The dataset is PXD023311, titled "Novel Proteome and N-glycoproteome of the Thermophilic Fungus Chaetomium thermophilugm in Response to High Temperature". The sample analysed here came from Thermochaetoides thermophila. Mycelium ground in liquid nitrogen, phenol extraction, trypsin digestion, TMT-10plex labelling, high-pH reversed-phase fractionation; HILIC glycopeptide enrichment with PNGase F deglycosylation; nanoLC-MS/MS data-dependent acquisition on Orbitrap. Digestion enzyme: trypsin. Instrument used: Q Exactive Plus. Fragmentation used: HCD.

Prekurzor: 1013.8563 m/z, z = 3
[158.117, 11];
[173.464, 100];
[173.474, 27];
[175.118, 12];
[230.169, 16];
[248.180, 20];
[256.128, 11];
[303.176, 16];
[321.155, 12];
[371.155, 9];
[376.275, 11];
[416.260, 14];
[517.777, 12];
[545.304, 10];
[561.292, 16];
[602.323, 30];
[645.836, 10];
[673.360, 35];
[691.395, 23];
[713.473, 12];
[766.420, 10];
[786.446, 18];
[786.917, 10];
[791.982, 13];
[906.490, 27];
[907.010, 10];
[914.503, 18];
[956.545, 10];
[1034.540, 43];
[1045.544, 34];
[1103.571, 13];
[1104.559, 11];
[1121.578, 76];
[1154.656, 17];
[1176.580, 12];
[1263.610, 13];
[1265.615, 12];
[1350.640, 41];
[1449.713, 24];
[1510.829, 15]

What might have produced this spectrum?
[+229.1629]-VAYQSQQSPASTLVSSMMQLAGEIGAR [99%]

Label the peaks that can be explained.
y1+: 175.118
cleaved tag: 230.169
int(SPA): 256.128
y3+: 303.176
y4+: 416.260
y5+: 545.304
y6+: 602.323
y7+: 673.360
b4+: 691.395
y8+: 786.446
b6+: 906.490
y9+: 914.503
b7+: 1034.540
y10+: 1045.544
b8-H2O+: 1103.571
b8-NH3+: 1104.559
b8+: 1121.578
y11+: 1176.580
y12+: 1263.610
y13+: 1350.640
y14+: 1449.713

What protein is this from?
Mitochondrial exoribonuclease II-like protein (CTHT_0059740, G0SEU5, Chaetomium thermophilum), residues 821 to 847.